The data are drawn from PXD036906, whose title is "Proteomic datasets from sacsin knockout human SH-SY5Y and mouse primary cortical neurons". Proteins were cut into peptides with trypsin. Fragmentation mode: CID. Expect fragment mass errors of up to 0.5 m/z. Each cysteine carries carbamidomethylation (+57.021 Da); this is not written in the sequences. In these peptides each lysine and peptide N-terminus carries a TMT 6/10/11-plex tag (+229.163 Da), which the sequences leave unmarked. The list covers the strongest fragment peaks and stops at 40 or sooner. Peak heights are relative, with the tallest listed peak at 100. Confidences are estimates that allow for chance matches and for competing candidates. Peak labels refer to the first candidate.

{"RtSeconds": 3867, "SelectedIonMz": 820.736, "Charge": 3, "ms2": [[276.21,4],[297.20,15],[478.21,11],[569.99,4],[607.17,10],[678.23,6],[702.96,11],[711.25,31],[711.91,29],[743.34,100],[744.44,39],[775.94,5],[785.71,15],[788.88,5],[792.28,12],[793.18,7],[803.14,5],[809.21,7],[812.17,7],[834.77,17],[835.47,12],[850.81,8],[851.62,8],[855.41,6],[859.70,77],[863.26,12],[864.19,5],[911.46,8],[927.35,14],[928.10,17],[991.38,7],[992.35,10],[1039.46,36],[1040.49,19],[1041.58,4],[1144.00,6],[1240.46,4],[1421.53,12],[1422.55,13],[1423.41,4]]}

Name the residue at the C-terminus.
Arginine [R].

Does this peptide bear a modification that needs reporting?
Modifications to report: none.

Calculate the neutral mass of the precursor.
With 1.00728 as the proton mass, (m/z − 1.00728) × 3 = 2459.186 Da.

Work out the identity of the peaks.
276.21 = y2 +TR, 478.21 = y4 +SD, 607.17 = y5 +E, 678.23 = y6 +A, 792.28 = y7 +N, 863.26 = y8 +A, 991.38 = y9 +Q, 569.99 = y10^2 +F, 1421.53 = y13 +PAD, 711.25 = y13^2, 859.70 = y16^2 +PAQ, 743.34 = b5, 911.46 = b7 +PA, 1039.46 = b8 +Q, 834.77 = b14^2, 927.35 = b16^2 +NA, 1144.00 = b20^2, 992.35 = y19-18^2 or b17^2, 744.44 = b5 iso1, 793.18 = y7 iso1, 864.19 = y8 iso1, 1040.49 = b8 iso1, 1422.55 = y13 iso1

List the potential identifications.
TQQGVPAQPADFQANAESDTR
Chance of being right: 0.99

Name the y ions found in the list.
y2, y4, y5, y6, y7, y8, y9, y10, y13 and y16.

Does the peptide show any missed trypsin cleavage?
Zero.

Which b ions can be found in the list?
b5, b7, b8, b14, b16 and b20.

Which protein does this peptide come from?
Receptor-type tyrosine-protein phosphatase F (Ptprf, A2A8L5), residues 507 to 527.